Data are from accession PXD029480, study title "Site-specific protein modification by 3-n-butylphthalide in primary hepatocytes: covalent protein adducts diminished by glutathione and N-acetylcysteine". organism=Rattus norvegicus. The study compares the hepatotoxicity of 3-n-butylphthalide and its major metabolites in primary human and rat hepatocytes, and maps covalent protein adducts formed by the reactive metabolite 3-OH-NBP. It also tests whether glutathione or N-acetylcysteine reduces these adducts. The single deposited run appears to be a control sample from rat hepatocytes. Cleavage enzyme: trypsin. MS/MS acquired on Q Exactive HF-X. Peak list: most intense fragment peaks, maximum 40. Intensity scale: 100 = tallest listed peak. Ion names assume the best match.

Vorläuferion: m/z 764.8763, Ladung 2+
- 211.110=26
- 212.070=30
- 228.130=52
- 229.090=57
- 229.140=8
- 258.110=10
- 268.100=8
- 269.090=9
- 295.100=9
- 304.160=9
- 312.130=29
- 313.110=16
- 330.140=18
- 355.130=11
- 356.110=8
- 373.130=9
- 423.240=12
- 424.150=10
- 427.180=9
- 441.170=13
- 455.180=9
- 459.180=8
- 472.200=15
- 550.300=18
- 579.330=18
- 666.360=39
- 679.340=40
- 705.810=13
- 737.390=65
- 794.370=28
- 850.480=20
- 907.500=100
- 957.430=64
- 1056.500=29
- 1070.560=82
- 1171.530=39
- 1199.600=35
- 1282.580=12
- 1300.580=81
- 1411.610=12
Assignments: 423.240 [y3], 579.330 [y5], 666.360 [y6], 737.390 [y7], 850.480 [y8], 907.500 [y9], 1070.560 [y10], 1199.600 [y11], 229.090 [b2], 330.140 [b3], 459.180 [b4], 212.070 [b2-NH3], 312.130 [b3-H2O], 313.110 [b3-NH3], 441.170 [b4-H2O]
Peptide call: NNTEYGLASGVFTR - 0.99
Mods: none
Precursor mass error: +4.1 ppm
Intensity explained: 50%
Bond coverage: 9 of 13
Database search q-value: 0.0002
Source protein: 10-formyltetrahydrofolate dehydrogenase (Aldh1l2, A0A8I5ZRH3)
Position in protein: 849-862
Measured neutral mass: 1527.738 Da
Peptide ends: one end was not made by the enzyme
Order not fixed by the main ion series: G10-V11, F12-R14